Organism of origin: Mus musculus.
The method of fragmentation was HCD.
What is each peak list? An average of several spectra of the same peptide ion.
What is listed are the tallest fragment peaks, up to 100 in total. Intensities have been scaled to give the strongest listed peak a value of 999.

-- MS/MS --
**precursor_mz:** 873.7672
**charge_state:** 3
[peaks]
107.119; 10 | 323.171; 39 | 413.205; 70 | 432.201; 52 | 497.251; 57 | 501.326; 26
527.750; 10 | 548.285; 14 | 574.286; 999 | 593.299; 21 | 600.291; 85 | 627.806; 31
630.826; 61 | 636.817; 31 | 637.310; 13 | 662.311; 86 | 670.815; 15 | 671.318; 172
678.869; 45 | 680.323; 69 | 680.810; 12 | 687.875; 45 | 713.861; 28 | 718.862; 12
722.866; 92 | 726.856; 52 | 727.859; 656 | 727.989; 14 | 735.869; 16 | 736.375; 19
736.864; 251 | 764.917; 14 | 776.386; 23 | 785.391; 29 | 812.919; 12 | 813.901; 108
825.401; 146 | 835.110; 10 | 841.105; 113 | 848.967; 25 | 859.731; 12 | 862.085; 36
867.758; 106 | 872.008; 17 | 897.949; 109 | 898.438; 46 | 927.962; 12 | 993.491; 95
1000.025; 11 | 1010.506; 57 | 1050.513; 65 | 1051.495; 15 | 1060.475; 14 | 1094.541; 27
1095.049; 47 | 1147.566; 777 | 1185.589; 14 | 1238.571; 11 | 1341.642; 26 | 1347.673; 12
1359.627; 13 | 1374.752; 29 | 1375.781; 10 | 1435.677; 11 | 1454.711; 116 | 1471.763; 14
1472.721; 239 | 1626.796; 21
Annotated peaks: 432.201 -> y3 | 600.291 -> y5 | 825.401 -> y7 | 413.205 -> y7++ | 993.491 -> y9 | 497.251 -> y9++ | 1050.513 -> y10 | 1147.566 -> y11 | 574.286 -> y11++ | 630.826 -> y12++ | 1347.673 -> y13 | 927.962 -> y18++ | 501.326 -> b3 | 1359.627 -> b11 | 680.323 -> b11++ | 1472.721 -> b12 | 736.864 -> b12++ | 785.391 -> b13++ | 1626.796 -> b14 | 813.901 -> b14++ | 897.949 -> b16++ | 1010.506 -> b18++ | 1094.541 -> b20++ | 527.750 -> b8-H2O++ | 627.806 -> b10-H2O++ | 671.318 -> b11-H2O++ | 1374.752 -> b12-H3PO4 | 1454.711 -> b12-H2O | 687.875 -> b12-H3PO4++ | 727.859 -> b12-H2O++ | 776.386 -> b13-H2O++ | 764.917 -> b14-H3PO4++ | 841.105 -> p-H3PO4+++ | 867.758 -> p-H2O+++ | 323.171 -> PQP internal | 548.285 -> PGPAPQ internal | 898.438 -> b16++ isotope | 1095.049 -> b20++ isotope
Hits:
1) [+144.1021]-LSRPS[+79.9663]YGSISSLPGPAPQPAPC[+57.0215]R [very weak, 35%]
2) [+144.1021]-LSRPSYGS[+79.9663]ISSLPGPAPQPAPC[+57.0215]R [very weak, 35%]
3) [+144.1021]-LSRPSY[+79.9663]GSISSLPGPAPQPAPC[+57.0215]R [very weak, 20%]
Protein: Natural resistance-associated macrophage protein 1 (Slc11a1, P41251)
Organism: Mus musculus